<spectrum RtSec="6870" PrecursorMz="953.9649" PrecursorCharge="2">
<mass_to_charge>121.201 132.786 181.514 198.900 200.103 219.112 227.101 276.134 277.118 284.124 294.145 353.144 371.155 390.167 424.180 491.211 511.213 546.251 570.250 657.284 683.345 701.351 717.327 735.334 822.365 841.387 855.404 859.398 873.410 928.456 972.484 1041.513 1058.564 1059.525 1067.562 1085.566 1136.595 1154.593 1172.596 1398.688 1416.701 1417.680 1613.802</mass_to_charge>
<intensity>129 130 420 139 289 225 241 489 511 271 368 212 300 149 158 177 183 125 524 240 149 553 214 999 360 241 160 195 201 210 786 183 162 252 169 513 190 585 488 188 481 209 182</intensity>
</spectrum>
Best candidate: LPSGLGC(+57.02)STVLSPEGSAQF (very likely)
Mods: carbamidomethylation on C7; Molecular formula: C82H131N21O29S; Monoisotopic mass: 1905.9142 Da; Precursor mass error: +0.5 ppm; Share of listed intensity explained: 61%; Backbone bonds with an ion: 6 of 18; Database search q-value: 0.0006; Taxon: Homo sapiens; Neutral mass: 1905.915 Da; Residues the ladder does not order: L1-T9, P13-E14, G15-A17, Q18-F19
Fragment assignments:
mz,ion
294.145,y2
735.334,y7
822.365,y8
873.410,b9
972.484,b10
1085.566,b11
1172.596,b12
1398.688,b14
1613.802,b17
276.134,y2-H2O
277.118,y2-NH3
717.327,y7-H2O
855.404,b9-H2O
1067.562,b11-H2O
1154.593,b12-H2O
200.103,internal AQ
227.101,internal PE
284.124,internal PEG
371.155,internal SPEG
570.250,internal PEGSAQ

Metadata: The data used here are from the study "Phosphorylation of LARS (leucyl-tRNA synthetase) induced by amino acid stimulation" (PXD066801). Derived from Homo sapiens. Recorded for this sample: strain: HEK293T; material: cells; genotype: overexpression of FLAG-tagged LARS; extract: anti-FLAG affinity purification, in-gel digest of LARS band. The proteins had been digested by trypsin. Source instrument: Orbitrap Eclipse.